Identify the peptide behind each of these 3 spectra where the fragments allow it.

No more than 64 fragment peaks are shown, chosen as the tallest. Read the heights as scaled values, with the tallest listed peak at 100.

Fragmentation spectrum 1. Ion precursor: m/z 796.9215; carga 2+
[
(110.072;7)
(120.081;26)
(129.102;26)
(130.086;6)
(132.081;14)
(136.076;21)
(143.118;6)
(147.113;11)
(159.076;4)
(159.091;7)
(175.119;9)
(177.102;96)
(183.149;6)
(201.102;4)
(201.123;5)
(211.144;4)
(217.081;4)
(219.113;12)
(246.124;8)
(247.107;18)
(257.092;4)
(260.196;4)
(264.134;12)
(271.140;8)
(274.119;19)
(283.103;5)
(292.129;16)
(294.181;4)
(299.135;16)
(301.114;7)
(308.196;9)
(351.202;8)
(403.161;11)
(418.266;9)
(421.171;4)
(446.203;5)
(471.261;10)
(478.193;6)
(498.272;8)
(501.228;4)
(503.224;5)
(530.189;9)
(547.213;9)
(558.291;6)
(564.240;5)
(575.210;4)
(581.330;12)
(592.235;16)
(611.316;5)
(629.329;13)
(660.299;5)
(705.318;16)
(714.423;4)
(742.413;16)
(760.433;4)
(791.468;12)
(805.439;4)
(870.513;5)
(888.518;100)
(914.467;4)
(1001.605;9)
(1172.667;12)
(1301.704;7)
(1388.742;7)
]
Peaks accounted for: 147.113 y1+, 260.196 y2+, 418.266 y4+, 581.330 y5+, 791.468 y7+, 888.518 y8+, 1001.605 y9+, 1172.667 y11+, 1301.704 y12+, 1388.742 y13+, 292.129 b2+, 421.171 b3+, 478.193 b4+, 592.235 b5+, 705.318 b6+, 129.102 y1-H2O+, 130.086 y1-NH3+, 870.513 y8-H2O+, 274.119 b2-H2O+, 403.161 b3-H2O+, 575.210 b5-NH3+, 177.102 a1+, 264.134 a2+, 564.240 a5+, 159.076 internal-SA, 183.149 internal-LP-CO, 211.144 internal-LP, 217.081 internal-SE, 283.103 internal-EGN-H2O, 301.114 internal-EGN, 308.196 internal-LPP, 471.261 internal-PPIY, 558.291 internal-PPIYS, 629.329 internal-PPIYSA, 120.081 immonium F, 136.076 immonium Y
Candidates, best first:
1) (cam)-FSEGNLPPIYSAIK | 85%
2) something else | 15%
Matched intensity: 72%
Species: Phaeodactylum tricornutum
Order not fixed by the main ion series: P8-I9, S11-A12

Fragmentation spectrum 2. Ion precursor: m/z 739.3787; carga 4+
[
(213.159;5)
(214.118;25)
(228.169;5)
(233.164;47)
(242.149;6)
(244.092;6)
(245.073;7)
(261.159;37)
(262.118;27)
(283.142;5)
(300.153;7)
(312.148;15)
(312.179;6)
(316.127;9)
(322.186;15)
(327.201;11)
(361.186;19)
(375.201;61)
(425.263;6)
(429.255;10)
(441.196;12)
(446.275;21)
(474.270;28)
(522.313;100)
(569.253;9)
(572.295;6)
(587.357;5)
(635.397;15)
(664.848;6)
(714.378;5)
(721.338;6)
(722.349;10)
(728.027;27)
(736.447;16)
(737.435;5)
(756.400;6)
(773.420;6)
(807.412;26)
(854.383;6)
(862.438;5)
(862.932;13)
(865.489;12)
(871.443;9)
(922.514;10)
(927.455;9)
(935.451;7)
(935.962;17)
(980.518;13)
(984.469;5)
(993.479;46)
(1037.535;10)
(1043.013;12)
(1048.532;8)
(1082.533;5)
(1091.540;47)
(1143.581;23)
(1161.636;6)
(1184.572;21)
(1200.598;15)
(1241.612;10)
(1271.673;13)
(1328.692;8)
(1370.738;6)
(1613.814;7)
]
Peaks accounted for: 312.179 y2+, 425.263 y3+, 522.313 y4+, 635.397 y5+, 736.447 y6+, 865.489 y7+, 980.518 y8+, 1143.581 y9+, 572.295 y9++, 1328.692 y10+, 664.848 y10++, 714.378 y11++, 1613.814 y13+, 807.412 y13++, 871.443 y14++, 935.962 y15++, 993.479 y16++, 1043.013 y17++, 1091.540 y18++, 728.027 y18+++, 1184.572 y20++, 261.159 b2+, 375.201 b3+, 474.270 b4+, 587.357 b5+, 773.420 b7+, 927.455 b24+++, 862.438 y14-H2O++, 862.932 y14-NH3++, 984.469 y16-H2O++, 1082.533 y18-H2O++, 756.400 b7-NH3+, 233.164 a2+, 446.275 a4+, 213.159 internal-VI, 214.118 internal-NV, 262.118 internal-FN, 300.153 internal-IGE, 327.201 internal-NVI, 361.186 internal-FNV, 441.196 internal-EPVD, 569.253 internal-PVDEQ
Candidates, best first:
1) IFNVIGEPVDEQGEVK(cam)YDETLPIHR | 35%
2) IFNVIGEPVDEQGEVKYD(cam)ETLPIHR | 30%
3) IFNVIGEPVDEQGE(cam)VKYDETLPIHR | 15%
4) IFNVIGEPVDEQGEVKYDE(cam)TLPIHR | 10%
Species: Phaeodactylum tricornutum

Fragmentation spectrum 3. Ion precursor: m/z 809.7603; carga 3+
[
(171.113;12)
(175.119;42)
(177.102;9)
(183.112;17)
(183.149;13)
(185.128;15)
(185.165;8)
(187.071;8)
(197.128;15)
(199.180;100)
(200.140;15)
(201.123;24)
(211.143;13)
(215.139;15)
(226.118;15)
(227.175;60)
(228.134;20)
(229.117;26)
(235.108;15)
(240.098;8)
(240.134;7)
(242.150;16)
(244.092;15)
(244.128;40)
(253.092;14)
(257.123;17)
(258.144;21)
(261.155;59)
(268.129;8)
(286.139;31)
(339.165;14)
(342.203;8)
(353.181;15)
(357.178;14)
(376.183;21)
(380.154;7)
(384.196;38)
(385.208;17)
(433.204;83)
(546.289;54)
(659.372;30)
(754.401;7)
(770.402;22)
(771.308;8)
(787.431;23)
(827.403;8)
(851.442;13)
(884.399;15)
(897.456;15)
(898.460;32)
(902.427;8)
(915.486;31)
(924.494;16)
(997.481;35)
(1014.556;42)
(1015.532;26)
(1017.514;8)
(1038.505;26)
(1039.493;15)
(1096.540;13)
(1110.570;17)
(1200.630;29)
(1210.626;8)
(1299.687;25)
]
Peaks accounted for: 261.155 y2+, 376.183 y3+, 433.204 y4+, 546.289 y5+, 659.372 y6+, 787.431 y7+, 915.486 y8+, 1014.556 y9+, 1200.630 y10+, 1299.687 y11+, 227.175 b2+, 244.128 y2-NH3+, 770.402 y7-NH3+, 898.460 y8-NH3+, 997.481 b9-H2O+, 1110.570 b10-H2O+, 1210.626 b11-NH3+, 199.180 a2+, 171.113 internal-LG, 197.128 internal-TI-H2O, 200.140 internal-VQ-CO, 201.123 internal-LD-CO, 215.139 internal-TI, 228.134 internal-VQ, 229.117 internal-LD, 242.150 internal-QL, 257.123 internal-QQ, 258.144 internal-VE(cam)-CO, 268.129 internal-VE(cam)-H2O, 286.139 internal-VE(cam), 342.203 internal-ILD, 385.208 internal-VE(cam)V
Candidates, best first:
1) IILDDNTETIVE(cam)VQQLLGDNK | 90%
Matched intensity: 67%
Species: Phaeodactylum tricornutum
Order not fixed by the main ion series: L3-I10, N20-K21

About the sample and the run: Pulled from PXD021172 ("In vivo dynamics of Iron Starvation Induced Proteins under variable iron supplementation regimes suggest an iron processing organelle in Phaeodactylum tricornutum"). Sample origin: Phaeodactylum tricornutum. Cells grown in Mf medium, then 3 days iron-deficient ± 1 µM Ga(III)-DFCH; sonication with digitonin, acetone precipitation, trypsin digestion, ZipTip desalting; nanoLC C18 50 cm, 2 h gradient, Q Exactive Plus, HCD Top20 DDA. Digestion protease: trypsin. Spectra were acquired on Q Exactive Plus.